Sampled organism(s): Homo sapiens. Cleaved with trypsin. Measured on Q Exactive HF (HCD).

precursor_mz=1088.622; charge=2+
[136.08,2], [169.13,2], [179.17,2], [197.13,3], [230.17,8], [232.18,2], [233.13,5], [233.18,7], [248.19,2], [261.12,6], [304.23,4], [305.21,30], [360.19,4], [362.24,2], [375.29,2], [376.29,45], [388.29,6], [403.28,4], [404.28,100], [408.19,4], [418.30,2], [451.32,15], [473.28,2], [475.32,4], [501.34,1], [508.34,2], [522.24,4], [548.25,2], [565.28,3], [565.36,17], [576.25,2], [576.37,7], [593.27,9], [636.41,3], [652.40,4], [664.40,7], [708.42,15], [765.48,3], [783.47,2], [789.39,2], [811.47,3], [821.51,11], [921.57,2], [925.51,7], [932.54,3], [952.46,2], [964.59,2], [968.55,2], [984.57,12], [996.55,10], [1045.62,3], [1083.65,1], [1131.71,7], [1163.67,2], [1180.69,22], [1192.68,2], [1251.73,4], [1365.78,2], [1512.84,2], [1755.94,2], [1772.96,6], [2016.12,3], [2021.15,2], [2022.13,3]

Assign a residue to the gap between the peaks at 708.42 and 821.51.
The gap amounts to 113.09; the matching residue is leucine or isoleucine (L/I) at residue mass 113.08.

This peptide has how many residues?
13 residues long.

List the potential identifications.
[TMTpro]-VPYFNAPVYLE[Methyl]NK[TMTpro]
Probability: 90%

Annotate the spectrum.
m/z 451.32: y1
m/z 565.36: y2
m/z 708.42: y3
m/z 821.51: y4
m/z 984.57: y5
m/z 1083.65: y6
m/z 1180.69: y7
m/z 1251.73: y8
m/z 1365.78: y9
m/z 1512.84: y10
m/z 1772.96: y12
m/z 404.28: b1
m/z 501.34: b2
m/z 664.40: b3
m/z 811.47: b4
m/z 925.51: b5
m/z 996.55: b6
m/z 1192.68: b8
m/z 1163.67: y7-NH3
m/z 1755.94: y12-NH3
m/z 376.29: a1
m/z 636.41: a3
m/z 783.47: a4
m/z 968.55: a6
m/z 169.13: int(PV-CO)
m/z 197.13: int(PV)
m/z 233.13: int(PY-CO)
m/z 261.12: int(PY)
m/z 360.19: int(PVY)
m/z 408.19: int(PYF)
m/z 473.28: int(PVYL)
m/z 522.24: int(PYFN)
m/z 593.27: int(PYFNA)
m/z 136.08: immonium Y
m/z 305.21: cleaved tag

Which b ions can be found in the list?
b1, b2, b3, b4, b5, b6 and b8.